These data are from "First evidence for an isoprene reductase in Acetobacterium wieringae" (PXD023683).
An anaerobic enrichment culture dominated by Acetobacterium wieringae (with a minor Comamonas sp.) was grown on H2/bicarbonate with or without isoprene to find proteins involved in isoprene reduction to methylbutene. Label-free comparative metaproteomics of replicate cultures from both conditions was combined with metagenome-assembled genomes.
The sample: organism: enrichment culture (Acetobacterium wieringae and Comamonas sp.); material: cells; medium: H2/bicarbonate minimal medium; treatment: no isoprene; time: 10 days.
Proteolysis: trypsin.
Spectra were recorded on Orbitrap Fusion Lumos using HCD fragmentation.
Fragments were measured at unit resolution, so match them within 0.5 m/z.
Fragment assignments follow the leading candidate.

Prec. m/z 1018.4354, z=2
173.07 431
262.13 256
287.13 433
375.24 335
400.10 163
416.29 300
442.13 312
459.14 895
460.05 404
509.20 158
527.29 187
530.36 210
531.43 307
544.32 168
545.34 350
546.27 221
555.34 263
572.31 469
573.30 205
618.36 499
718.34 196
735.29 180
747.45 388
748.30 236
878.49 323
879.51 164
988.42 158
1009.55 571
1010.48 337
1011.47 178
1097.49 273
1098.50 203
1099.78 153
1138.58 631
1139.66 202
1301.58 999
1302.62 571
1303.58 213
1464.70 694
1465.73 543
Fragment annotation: b1 173.07, y2 262.13, y3 375.24, b4-NH3 442.13, b4 459.14, y5 531.43, a5 544.32, b5-NH3 555.34, b5 572.31, b5 13C 573.30, y6 618.36, b6-NH3 718.34, b6 735.29, y7 747.45, y7 13C 748.30, y8 878.49, y8 13C 879.51, y10 1138.58, y10 13C 1139.66, y11 1301.58, y11 13C 1302.62, y12 1464.70, y12 13C 1465.73
Sequence: (+43.01)-EGNDLYYEMMESGVIDK (confidence 0.85) or anything else (confidence 0.15)
Modified residues: carbamylation on the N-terminus | Formula: C86H130N20O33S2 | Theoretical neutral mass: 2034.8551 Da | Precursor neutral mass: 2034.856 Da | Order not fixed by the main ion series: G2-D4, E8-M9, G13-V14, D16-K17